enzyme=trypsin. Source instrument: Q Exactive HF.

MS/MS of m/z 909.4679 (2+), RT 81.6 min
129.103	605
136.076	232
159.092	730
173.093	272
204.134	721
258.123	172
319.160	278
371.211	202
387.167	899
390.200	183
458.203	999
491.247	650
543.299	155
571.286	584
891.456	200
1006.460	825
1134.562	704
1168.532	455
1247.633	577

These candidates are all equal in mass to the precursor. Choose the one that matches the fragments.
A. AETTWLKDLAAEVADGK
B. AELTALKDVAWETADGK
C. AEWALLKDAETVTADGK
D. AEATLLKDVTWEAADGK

C

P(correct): 98%
Assigned peaks: 458.20 b4, 387.17 b3, 1006.46 y10, 159.09 immonium W, 204.13 y2, 1134.56 y11, 491.25 y5, 129.10 y1-H2O, 571.29 b5, 1247.63 y12, 319.16 y3, 173.09 a2, 891.46 y9, 390.20 y4, 258.12 int WA